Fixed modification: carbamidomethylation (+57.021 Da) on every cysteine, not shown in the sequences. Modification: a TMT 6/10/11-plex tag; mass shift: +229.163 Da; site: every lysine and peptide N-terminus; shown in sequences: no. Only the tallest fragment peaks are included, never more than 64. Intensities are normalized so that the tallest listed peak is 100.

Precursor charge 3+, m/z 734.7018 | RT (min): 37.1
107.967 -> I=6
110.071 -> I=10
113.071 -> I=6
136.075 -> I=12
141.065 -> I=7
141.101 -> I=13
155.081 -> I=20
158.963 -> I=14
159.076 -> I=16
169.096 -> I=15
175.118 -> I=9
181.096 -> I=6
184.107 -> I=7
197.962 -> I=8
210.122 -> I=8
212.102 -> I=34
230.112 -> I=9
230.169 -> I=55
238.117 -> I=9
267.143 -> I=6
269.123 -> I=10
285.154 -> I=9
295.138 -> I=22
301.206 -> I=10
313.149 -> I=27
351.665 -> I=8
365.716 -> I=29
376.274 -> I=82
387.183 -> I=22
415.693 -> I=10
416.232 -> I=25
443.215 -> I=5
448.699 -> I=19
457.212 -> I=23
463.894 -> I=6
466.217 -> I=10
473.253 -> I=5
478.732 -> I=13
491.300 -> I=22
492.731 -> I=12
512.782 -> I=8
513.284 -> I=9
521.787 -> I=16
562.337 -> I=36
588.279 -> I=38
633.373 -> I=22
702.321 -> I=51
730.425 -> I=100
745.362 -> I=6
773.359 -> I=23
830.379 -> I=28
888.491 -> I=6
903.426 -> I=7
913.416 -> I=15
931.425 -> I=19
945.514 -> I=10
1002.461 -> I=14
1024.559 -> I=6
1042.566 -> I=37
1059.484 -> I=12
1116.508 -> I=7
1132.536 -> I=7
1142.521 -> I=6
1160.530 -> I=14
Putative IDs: {"ADGDNAGTAGTPGGTPAADK": "99%"}
Formula: C85[13C]8H150N24[15N]2O35
Theoretical neutral mass: 2201.0966 Da
Error: -5.9 ppm
Intensity explained: 76%
Cleavages seen: 18 of 19
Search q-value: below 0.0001
Source protein: SWI/SNF-related matrix-associated actin-dependent regulator of chromatin subfamily D member 2 (Smarcd2, Q99JR8)
Protein positions: 207-226
Order taken from the database: G14-T15
Fragment assignments:
107.967 -> I=6 ?
110.071 -> I=10 ?
113.071 -> I=6 ?
136.075 -> I=12 ?
141.065 -> I=7 int GT-H2O
141.101 -> I=13 int PA-CO
155.081 -> I=20 int PG
158.963 -> I=14 ?
159.076 -> I=16 int GT
169.096 -> I=15 int PA
175.118 -> I=9 ?
181.096 -> I=6 ?
184.107 -> I=7 ?
197.962 -> I=8 ?
210.122 -> I=8 ?
212.102 -> I=34 int PGG
230.112 -> I=9 int AGT
230.169 -> I=55 intact tag
238.117 -> I=9 ?
267.143 -> I=6 ?
269.123 -> I=10 ?
285.154 -> I=9 ?
295.138 -> I=22 ?
301.206 -> I=10 b_1
313.149 -> I=27 int GTPG
351.665 -> I=8 ?
365.716 -> I=29 y_5++
376.274 -> I=82 y_1
387.183 -> I=22 ?
415.693 -> I=10 ?
416.232 -> I=25 b_2
443.215 -> I=5 ?
448.699 -> I=19 ?
457.212 -> I=23 ?
463.894 -> I=6 ?
466.217 -> I=10 ?
473.253 -> I=5 b_3
478.732 -> I=13 ?
491.300 -> I=22 y_2
492.731 -> I=12 ?
512.782 -> I=8 y_9-H2O++
513.284 -> I=9 y_9-H2O++ isotope
521.787 -> I=16 y_9++
562.337 -> I=36 y_3
588.279 -> I=38 b_4
633.373 -> I=22 y_4
702.321 -> I=51 b_5
730.425 -> I=100 y_5
745.362 -> I=6 a_6
773.359 -> I=23 b_6
830.379 -> I=28 b_7
888.491 -> I=6 y_7
903.426 -> I=7 a_8
913.416 -> I=15 b_8-H2O
931.425 -> I=19 b_8
945.514 -> I=10 y_8
1002.461 -> I=14 b_9
1024.559 -> I=6 y_9-H2O
1042.566 -> I=37 y_9
1059.484 -> I=12 b_10
1116.508 -> I=7 ?
1132.536 -> I=7 a_11
1142.521 -> I=6 b_11-H2O
1160.530 -> I=14 b_11

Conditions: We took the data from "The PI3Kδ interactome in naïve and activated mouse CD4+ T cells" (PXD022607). Sample species: Mus musculus. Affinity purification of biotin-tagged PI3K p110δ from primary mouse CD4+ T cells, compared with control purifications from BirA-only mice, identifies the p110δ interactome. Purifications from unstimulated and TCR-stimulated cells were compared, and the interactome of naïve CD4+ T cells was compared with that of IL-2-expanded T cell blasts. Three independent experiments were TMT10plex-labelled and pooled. Enzyme used for proteolysis: trypsin. Instrument = Q Exactive Plus; fragmentation = HCD.